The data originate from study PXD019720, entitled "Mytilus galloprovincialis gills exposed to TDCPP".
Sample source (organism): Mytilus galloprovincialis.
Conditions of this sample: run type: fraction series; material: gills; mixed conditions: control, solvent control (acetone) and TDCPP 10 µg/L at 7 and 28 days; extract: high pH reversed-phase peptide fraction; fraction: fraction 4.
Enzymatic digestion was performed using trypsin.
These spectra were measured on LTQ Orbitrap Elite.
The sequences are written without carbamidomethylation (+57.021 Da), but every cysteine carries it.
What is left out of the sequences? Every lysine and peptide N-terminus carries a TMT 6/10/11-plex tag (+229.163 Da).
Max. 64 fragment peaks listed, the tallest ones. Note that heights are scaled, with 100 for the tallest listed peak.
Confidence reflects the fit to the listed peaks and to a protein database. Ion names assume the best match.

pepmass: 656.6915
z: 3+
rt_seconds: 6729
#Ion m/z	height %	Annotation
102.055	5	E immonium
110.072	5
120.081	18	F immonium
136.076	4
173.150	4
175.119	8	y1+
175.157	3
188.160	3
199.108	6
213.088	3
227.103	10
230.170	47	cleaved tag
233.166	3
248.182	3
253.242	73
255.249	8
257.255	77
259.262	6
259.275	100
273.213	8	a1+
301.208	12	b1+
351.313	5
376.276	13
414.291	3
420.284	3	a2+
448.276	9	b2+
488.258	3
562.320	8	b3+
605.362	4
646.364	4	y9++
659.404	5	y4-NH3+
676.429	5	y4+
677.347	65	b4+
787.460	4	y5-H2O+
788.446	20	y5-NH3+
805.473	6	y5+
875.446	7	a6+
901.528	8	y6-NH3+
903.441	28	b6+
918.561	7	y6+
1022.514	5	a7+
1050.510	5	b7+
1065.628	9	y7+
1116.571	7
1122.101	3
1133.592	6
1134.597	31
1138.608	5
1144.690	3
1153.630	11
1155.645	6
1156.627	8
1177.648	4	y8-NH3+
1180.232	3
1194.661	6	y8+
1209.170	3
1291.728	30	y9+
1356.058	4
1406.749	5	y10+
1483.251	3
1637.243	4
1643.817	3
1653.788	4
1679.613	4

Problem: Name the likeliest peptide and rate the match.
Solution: AFNDPEFIESGKR
Chance of being right: 0.99

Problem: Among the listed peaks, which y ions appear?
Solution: y1, y4, y5, y6, y7, y8, y9 and y10.